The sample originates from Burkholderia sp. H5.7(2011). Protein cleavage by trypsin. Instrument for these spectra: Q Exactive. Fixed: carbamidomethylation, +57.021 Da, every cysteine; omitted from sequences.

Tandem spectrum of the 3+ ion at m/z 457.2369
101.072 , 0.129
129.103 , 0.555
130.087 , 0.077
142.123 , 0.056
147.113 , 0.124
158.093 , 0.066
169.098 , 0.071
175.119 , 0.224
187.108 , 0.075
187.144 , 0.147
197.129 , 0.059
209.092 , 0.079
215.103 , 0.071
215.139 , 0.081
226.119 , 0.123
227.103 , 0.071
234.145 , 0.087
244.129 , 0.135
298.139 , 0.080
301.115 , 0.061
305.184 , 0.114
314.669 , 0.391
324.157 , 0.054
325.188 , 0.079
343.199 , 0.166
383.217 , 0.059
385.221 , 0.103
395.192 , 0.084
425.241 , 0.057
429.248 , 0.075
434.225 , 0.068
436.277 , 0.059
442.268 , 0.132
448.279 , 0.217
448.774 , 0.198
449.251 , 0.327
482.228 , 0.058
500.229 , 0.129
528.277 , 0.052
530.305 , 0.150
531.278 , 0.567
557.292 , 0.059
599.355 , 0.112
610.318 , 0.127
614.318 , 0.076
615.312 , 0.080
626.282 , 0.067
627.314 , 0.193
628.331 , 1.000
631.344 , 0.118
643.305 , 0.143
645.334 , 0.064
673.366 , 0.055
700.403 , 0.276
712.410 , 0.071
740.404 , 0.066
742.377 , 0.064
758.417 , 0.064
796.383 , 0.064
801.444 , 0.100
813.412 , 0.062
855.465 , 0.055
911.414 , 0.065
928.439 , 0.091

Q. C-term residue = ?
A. Lysine (K).

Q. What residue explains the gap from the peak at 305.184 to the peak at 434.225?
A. With a residue mass of 129.043, glutamate (E) matches the gap of 129.041.

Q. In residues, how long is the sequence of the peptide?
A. Number of residues: 13.

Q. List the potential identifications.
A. VDKVN[+0.9840]GQPPEASK
Confidence in the match: 0.99
Lower-ranked matches: none

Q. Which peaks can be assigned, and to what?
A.
147.113  y(1)
234.145  y(2)
305.184  y(3)
434.225  y(4)
531.278  y(5)
628.331  y(6)
314.669  y(6)++
813.412  y(8)
928.439  y(9)
215.103  b(2)
343.199  b(3)
442.268  b(4)
557.292  b(5)
614.318  b(6)
742.377  b(7)
129.103  y(1)-H2O
130.087  y(1)-NH3
610.318  y(6)-H2O
796.383  y(8)-NH3
911.414  y(9)-NH3
325.188  b(3)-H2O
425.241  b(4)-NH3
187.108  a(2)
209.092  PE-H2O internal
226.119  QP internal
227.103  PE internal
244.129  DK internal
298.139  PEA internal
301.115  N[+0.9840]GQ internal
324.157  PPE internal
395.192  PPEA internal
482.228  PPEAS internal
101.072  Q immonium